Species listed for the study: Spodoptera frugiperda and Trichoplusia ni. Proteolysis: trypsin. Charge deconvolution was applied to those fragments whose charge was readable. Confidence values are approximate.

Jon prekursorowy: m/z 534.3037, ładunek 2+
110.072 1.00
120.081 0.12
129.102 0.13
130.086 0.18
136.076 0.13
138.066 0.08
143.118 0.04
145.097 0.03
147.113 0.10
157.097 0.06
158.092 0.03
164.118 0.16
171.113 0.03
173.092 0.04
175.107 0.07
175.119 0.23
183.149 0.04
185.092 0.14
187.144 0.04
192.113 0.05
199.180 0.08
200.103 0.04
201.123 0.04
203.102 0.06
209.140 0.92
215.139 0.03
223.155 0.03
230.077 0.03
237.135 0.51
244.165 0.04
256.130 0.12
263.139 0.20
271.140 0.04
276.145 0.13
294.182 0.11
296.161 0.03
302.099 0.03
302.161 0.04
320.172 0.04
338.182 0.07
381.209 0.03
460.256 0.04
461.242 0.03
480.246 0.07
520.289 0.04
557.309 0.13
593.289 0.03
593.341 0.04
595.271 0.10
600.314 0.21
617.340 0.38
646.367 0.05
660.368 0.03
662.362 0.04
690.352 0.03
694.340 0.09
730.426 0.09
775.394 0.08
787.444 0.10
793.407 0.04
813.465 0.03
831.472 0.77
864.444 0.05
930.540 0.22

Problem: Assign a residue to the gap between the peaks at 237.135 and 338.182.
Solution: A residue mass of 101.048, that of threonine (T), matches the observed gap of 101.047.

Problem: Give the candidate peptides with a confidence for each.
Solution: HVTLPPTFR, probability 99%

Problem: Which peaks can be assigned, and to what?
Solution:
110.072: H immonium
120.081: F immonium
158.092: y1-NH3
175.119: y1
187.144: int. TL-CO
201.123: int. VT
209.140: a2
215.139: int. TL
237.135: b2
296.161: int. PPT
320.172: b3-H2O
338.182: b3
520.289: y4
600.314: y5-NH3
617.340: y5
730.426: y6
813.465: y7-H2O
831.472: y7
930.540: y8

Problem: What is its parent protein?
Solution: Bystin (LOC118262385, A0A9R0CUB5, Spodoptera frugiperda), residues 78 to 86 (other genes whose proteins hold it: 1).

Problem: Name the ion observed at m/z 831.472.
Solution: The peak at m/z 831.472 belongs to y7, i.e. the last 7 residues (TLPPTFR), charge 1+.